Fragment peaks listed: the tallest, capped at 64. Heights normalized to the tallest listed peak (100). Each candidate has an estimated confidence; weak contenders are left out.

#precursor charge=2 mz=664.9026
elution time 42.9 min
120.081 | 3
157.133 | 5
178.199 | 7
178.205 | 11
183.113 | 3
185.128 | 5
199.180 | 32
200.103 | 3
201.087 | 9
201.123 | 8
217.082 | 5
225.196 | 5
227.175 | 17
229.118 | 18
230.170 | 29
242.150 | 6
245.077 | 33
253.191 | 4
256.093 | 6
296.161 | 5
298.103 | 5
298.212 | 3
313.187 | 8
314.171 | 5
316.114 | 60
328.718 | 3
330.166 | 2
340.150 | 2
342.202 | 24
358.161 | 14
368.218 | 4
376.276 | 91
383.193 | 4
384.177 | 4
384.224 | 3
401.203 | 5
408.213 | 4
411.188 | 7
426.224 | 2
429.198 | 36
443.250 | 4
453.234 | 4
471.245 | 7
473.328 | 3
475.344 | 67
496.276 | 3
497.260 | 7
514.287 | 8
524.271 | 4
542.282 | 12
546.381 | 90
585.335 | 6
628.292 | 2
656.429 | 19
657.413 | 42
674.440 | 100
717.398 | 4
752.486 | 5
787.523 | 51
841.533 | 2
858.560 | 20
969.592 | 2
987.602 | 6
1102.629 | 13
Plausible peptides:
#1 LLDEAIQAVK(tmt): very high
Mods: a TMT 6/10/11-plex tag on K10
Chemical formula: C57[13C]4H106N13[15N]O18
Calculated monoisotopic mass: 1327.7914 Da
Intensity explained: 89%
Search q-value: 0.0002
Organism: Mus musculus
Residues whose order the peaks leave open: none
Identified fragments: 157.133 is internal AI-CO, 185.128 is internal AI, 199.180 is a_2, 200.103 is internal QA, 201.087 is internal EA, 201.123 is internal LD-CO, 217.082 is internal DE-CO, 227.175 is b_2, 229.118 is internal LD, 230.170 is intact tag, 242.150 is internal IQ, 245.077 is internal DE, 296.161 is internal EAI-H2O, 298.103 is internal DEA-H2O, 313.187 is internal AIQ, 314.171 is internal EAI, 316.114 is internal DEA, 340.150 is internal LDE-H2O, 342.202 is b_3, 358.161 is internal LDE, 376.276 is y_1, 384.224 is internal AIQA, 429.198 is internal LDEA, 443.250 is a_4, 453.234 is b_4-H2O, 471.245 is b_4, 475.344 is y_2, 514.287 is a_5, 524.271 is b_5-H2O, 542.282 is b_5, 546.381 is y_3, 656.429 is y_4-H2O, 657.413 is y_4-NH3, 674.440 is y_4, 787.523 is y_5, 841.533 is y_6-NH3, 858.560 is y_6, 969.592 is y_7-H2O, 987.602 is y_7, 1102.629 is y_8

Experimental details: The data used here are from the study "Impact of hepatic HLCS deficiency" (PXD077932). Taxon: Mus musculus. Sample details: run type: fraction series; material: liver; genotype: Hlcs floxed; time: 24 h fasted; tmt mix: eGFP-injected control and iCre-injected Hlcs liver knockout; fraction: 2. The protease here was trypsin. Which instrument and fragmentation? Orbitrap Fusion Lumos and HCD.